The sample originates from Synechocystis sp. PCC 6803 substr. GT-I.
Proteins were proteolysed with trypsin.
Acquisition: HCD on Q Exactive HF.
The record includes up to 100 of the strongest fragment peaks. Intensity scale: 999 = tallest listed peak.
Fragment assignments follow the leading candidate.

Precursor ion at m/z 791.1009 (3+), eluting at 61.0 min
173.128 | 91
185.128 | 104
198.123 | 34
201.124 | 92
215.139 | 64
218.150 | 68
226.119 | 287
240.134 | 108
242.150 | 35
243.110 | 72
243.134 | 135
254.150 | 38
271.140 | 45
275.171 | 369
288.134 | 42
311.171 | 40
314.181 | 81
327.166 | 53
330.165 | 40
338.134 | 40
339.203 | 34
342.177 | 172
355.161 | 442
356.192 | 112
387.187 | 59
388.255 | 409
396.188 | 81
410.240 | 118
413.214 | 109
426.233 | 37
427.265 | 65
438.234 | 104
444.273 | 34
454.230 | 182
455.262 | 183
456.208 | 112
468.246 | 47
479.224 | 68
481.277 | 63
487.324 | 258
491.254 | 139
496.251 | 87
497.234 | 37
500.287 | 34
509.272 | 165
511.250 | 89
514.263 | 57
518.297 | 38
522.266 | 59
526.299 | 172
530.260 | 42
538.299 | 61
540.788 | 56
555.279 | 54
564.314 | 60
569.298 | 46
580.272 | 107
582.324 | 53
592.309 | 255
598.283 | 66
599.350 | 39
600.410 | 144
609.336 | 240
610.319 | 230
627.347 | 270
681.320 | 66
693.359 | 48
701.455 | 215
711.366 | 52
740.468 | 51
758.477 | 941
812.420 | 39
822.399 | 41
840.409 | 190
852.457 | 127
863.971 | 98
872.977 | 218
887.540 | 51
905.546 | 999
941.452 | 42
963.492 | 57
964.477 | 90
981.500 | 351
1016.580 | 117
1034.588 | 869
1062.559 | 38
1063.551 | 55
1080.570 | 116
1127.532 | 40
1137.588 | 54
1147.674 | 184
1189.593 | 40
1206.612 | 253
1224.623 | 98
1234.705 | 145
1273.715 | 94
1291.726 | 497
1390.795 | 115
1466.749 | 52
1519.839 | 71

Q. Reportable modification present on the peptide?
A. Nope.

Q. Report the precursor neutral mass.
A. Mass (neutral) 2370.281 Da, computed as (m/z − 1.00728) × 3.

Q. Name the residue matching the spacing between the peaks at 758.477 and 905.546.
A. Peak-to-peak difference 147.069; matches phenylalanine (F), residue mass 147.068.

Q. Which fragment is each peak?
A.
  218.150 y2
  275.171 y3
  388.255 y4
  487.324 y5
  600.410 y6
  701.455 y7
  758.477 y8
  905.546 y9
  1034.588 y10
  1147.674 y11
  1234.705 y12
  1291.726 y13
  1390.795 y14
  1519.839 y15
  872.977 y17++
  185.128 b2
  242.150 b3
  356.192 b4
  455.262 b5
  526.299 b6
  627.347 b7
  852.457 b9
  981.500 b10
  1080.570 b11
  1137.588 b12
  1224.623 b13
  1466.749 b15
  201.124 y2-NH3
  740.468 y8-H2O
  887.540 y9-H2O
  444.273 y9-H2O++
  1016.580 y10-H2O
  1273.715 y13-H2O
  863.971 y17-H2O++
  438.234 b5-NH3
  509.272 b6-NH3
  609.336 b7-H2O
  610.319 b7-NH3
  963.492 b10-H2O
  964.477 b10-NH3
  1062.559 b11-H2O
  1063.551 b11-NH3
  1206.612 b13-H2O
  427.265 a5
  599.350 a7
  198.123 int(PQ-CO)
  215.139 int(TL)
  226.119 int(PQ)
  243.110 int(AGN)
  243.134 int(LE)
  271.140 int(GNV)
  327.166 int(TPQ)
  330.165 int(SLE)
  342.177 int(AGNV)
  355.161 int(PQE)
  387.187 int(GSLE)
  454.230 int(PQEV)
  456.208 int(TPQE)
  511.250 int(PQEVG)
  598.283 int(PQEVGS)

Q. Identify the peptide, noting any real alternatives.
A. IAGNVATPQEVGSLEFGTLVLGAK
Confidence: secure, 99%

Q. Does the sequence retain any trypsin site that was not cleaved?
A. Count: 0.

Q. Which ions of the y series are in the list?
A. y2, y3, y4, y5, y6, y7, y8, y9, y10, y11, y12, y13, y14, y15 and y17.

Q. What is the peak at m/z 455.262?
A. m/z 455.262 is due to b5, that is, the first 5 residues (IAGNV), charge 1+.

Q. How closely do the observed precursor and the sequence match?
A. That is an error of +0.6 ppm, since the calculated m/z is 791.1004.